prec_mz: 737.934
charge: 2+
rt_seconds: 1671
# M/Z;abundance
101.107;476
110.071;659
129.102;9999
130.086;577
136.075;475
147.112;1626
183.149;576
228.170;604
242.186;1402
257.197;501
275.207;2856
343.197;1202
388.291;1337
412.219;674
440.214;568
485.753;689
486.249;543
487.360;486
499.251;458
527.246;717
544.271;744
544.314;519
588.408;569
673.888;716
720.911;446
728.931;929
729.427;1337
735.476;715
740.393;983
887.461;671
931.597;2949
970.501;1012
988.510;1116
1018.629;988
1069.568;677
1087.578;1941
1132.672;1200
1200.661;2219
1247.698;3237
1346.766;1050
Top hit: KVDNSPVFTVIKK
P(correct): 0.99
Monoisotopic mass: 1473.8555 Da
Backbone bonds with an ion: 11 of 12
Residues the ladder does not order: P6-V7
Assigned peaks: 101.107 [a_1] | 129.102 [y_1-H2O] | 130.086 [y_1-NH3] | 147.112 [y_1] | 228.170 [b_2] | 242.186 [internal IK] | 257.197 [y_2-H2O] | 275.207 [y_2] | 343.197 [b_3] | 388.291 [y_3] | 440.214 [b_4-NH3] | 485.753 [b_9-H2O++] | 486.249 [b_9-NH3++] | 487.360 [y_4] | 527.246 [b_5-NH3] | 544.271 [b_5] | 544.314 [internal PVFTV] | 588.408 [y_5] | 673.888 [y_12++] | 728.931 [p-H2O++] | 729.427 [p-NH3++] | 735.476 [y_6] | 740.393 [b_7] | 887.461 [b_8] | 931.597 [y_8] | 970.501 [b_9-H2O] | 988.510 [b_9] | 1018.629 [y_9] | 1069.568 [b_10-H2O] | 1087.578 [b_10] | 1132.672 [y_10] | 1200.661 [b_11] | 1247.698 [y_11] | 1346.766 [y_12]

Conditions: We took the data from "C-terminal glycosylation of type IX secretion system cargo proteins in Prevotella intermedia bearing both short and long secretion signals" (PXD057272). Sample: Prevotella intermedia ATCC 25611 = DSM 20706. Proteolytic enzyme: trypsin. These spectra were measured on Orbitrap Fusion Lumos.